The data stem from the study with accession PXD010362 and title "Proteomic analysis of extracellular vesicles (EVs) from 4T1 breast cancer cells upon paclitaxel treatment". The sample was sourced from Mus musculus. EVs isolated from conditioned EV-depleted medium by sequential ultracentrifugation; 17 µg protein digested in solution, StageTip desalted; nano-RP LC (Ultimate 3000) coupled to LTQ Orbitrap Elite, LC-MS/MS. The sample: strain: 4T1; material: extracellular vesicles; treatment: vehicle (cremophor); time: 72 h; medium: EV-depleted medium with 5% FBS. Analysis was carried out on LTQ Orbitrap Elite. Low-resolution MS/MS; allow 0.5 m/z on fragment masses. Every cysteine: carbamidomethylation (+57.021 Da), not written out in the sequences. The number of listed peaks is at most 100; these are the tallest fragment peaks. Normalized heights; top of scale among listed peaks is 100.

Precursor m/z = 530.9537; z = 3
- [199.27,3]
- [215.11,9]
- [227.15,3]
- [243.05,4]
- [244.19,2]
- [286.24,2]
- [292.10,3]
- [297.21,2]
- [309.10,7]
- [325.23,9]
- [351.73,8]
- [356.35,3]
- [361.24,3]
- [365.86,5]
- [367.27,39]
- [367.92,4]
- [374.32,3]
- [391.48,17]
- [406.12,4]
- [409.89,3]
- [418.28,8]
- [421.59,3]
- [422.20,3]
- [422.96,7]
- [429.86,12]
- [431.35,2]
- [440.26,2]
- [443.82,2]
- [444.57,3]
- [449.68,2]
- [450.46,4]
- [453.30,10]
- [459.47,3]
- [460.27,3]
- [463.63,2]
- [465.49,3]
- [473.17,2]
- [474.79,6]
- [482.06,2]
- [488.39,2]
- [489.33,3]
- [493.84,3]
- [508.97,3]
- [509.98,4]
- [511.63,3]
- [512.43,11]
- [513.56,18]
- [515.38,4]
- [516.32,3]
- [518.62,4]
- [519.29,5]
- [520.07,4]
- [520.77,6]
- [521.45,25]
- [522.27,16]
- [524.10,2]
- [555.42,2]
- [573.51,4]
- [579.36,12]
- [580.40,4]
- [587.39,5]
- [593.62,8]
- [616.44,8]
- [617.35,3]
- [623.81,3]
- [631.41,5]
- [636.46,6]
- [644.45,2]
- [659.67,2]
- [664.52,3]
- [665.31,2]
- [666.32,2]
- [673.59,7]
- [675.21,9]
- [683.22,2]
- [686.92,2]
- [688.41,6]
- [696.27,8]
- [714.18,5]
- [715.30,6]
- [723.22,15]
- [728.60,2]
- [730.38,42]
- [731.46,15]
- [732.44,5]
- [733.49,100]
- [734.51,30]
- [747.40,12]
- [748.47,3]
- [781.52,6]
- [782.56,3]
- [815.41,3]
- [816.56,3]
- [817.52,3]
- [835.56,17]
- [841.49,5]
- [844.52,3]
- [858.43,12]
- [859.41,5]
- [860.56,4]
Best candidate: [Ammonia-loss]-CVYKPVQPGPHVVK
How sure: 0.99
Modifications: ammonia loss on the N-terminus
Formula: C74H115N19O18S
Intensity explained: 43%
Bonds covered: 7 of 13
Source protein: Filamin-B (Flnb, Q80X90)
Measured neutral mass: 1589.839 Da
Annotation:
215.11  a2
243.05  b2
367.27  y7 2+
406.12  b3
429.86  b7 2+
579.36  y5
580.40  y5 isotope
636.46  y6
675.21  y12 2+
723.22  b13 2+
730.38  b6
731.46  b6 isotope
733.49  y7
734.51  y7 isotope
858.43  b7
859.41  b7 isotope